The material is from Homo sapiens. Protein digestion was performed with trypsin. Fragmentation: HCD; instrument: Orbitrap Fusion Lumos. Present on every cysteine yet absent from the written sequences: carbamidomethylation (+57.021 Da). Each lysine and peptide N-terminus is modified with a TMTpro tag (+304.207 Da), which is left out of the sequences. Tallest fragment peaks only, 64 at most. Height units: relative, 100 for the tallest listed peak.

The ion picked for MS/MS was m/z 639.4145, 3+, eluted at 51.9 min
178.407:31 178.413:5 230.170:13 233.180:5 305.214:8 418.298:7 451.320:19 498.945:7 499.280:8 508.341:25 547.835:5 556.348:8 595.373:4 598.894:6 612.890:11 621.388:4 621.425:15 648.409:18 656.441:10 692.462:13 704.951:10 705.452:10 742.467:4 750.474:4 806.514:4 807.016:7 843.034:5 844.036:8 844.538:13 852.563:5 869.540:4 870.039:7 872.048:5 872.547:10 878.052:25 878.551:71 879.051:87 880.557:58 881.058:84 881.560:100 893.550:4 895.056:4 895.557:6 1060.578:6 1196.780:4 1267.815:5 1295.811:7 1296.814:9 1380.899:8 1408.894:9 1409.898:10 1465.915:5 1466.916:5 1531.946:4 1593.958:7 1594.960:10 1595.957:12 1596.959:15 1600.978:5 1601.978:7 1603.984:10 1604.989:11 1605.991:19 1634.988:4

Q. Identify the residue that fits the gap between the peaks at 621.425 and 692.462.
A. The spacing comes out at 71.037. That corresponds to alanine (A), residue mass 71.037.

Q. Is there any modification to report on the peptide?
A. Negative.

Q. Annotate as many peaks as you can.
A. 508.34 y2, 451.32 y1, 648.41 b9²⁺, 621.43 y3, 692.46 y4, 612.89 b8²⁺, 1409.90 b10 13C, 705.45 b10²⁺ 13C, 656.44 b3-NH3, 704.95 b10²⁺, 1296.81 b9 13C, 1408.89 b10, 556.35 b7²⁺, 1380.90 a10, 305.21 intact tag, 1295.81 b9, 418.30 b1, 547.84 b7-NH3²⁺, 1466.92 b11 13C, 852.56 b5-NH3, 1267.82 a9, 1465.92 b11

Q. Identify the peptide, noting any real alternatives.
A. LVRPVQNLALGK
Chance of being right: 0.99